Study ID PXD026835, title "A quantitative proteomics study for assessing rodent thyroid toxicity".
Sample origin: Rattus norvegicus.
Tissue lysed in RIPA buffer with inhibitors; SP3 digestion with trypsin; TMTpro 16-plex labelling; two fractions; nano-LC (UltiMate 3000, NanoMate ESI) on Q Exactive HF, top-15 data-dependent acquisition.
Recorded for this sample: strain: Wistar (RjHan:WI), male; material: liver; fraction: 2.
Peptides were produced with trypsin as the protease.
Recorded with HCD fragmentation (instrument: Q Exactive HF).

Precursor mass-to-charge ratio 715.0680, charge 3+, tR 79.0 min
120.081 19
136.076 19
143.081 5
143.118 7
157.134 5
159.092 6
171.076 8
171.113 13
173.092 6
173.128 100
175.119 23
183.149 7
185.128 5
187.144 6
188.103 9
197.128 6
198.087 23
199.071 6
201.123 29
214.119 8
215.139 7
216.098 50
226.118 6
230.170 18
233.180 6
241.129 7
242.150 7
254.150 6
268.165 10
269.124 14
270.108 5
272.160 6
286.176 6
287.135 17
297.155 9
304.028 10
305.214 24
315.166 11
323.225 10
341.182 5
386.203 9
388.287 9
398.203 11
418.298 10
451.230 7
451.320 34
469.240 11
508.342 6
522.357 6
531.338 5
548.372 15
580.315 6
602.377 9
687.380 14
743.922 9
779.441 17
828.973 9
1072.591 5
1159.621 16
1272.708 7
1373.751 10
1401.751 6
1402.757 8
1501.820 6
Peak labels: 120.08 (imm(F)) | 173.13 (a(2)) | 175.12 (y(1)) | 201.12 (b(2)) | 242.15 (int. AVA) | 254.15 (int. TAV-H2O) | 268.17 (int. ALT-H2O) | 269.12 (int. NTA-H2O) | 272.16 (int. TAV) | 286.18 (int. ALT) | 287.14 (int. NTA) | 297.16 (b(3)-H2O) | 305.21 (cleaved tag) | 315.17 (b(3)) | 386.20 (int. VNTA) | 398.20 (b(4)-H2O) | 469.24 (b(5)-H2O) | 580.32 (y(7)²⁺) | 687.38 (y(9)²⁺) | 743.92 (y(10)²⁺) | 779.44 (y(11)²⁺) | 828.97 (y(12)²⁺) | 1072.59 (y(6)) | 1159.62 (y(7)) | 1272.71 (y(8)) | 1373.75 (y(9))
Top candidate: TVNTAVALTLSC(cam)FGTK(tmtpro)R
Assignment confidence: high, 99%
Mods: carbamidomethylation on C12 and a TMTpro tag on K16; Theoretical neutral mass: 2142.1792 Da; Error: +1.4 ppm; Protein: Arginase-1 (Arg1, P07824); Location: 292-308; Measured neutral mass: 2142.182 Da